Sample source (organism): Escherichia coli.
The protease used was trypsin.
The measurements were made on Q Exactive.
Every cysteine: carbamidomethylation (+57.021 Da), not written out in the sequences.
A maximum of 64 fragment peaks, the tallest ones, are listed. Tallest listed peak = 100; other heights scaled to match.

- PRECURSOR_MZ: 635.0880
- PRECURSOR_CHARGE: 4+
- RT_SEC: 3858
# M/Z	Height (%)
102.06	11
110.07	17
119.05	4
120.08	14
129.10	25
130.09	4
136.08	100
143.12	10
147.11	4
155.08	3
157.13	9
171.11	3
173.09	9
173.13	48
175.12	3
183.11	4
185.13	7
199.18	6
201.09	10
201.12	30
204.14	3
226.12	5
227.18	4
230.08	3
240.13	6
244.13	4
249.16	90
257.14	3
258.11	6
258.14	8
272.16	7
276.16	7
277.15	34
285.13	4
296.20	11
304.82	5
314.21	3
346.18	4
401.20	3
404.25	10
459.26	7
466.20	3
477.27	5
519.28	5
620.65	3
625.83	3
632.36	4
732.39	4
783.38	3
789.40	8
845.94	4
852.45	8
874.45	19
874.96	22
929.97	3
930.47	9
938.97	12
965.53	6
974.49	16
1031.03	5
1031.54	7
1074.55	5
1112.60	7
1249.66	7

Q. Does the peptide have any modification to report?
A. No modification to report.

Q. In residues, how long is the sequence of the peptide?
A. It contains 22 residues.

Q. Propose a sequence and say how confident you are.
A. YIISLAEGLDNVHFLGYLDKEK
Match probability: 0.99

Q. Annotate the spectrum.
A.
y1 +K: 147.11
y2 +E: 276.16
y3 +K: 404.25
y4 +D: 519.28
y5 +L: 632.36
y7 +GY: 852.45
y8 +L: 965.53
y9 +F: 1112.60
y10 +H: 1249.66
y13^2 +DNV: 789.40
y14^2 +L: 845.94
y15^2 +G: 874.45
y16^2 +E: 938.97
y17^2 +A: 974.49
y18^2 +L: 1031.03
y19^2 +S: 1074.55
b2 +YI: 277.15
b4 +IS: 477.27
y1-18: 129.10
y1-17: 130.09
y2-18: 258.14
y16-18^2: 929.97
y16-17^2: 930.47
b4-18: 459.26
a2: 249.16
internal GL-28: 143.12
internal LA-28: 157.13
internal GL: 171.11
internal AE-28: 173.09
internal IS-28: 173.13
internal IS-18: 183.11
internal LA: 185.13
internal II-28: 199.18
internal AE: 201.09
internal IS: 201.12
internal II: 227.18
internal DN: 230.08
internal DK: 244.13
internal HF-28: 257.14
internal AEG: 258.11
internal SLA: 272.16
internal HF: 285.13
internal IIS-18: 296.20
internal IIS: 314.21
internal SLAE: 401.20
internal DNVH: 466.20
imm E: 102.06
imm H: 110.07
imm F: 120.08
imm Y: 136.08
y15^2+i: 874.96
y18^2+i: 1031.54

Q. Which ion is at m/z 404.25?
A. That's y3 at m/z 404.25, in other words the last 3 residues (KEK), charge 1+.

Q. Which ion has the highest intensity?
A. Peak at m/z 136.08, assigned imm Y: the immonium ion of tyrosine.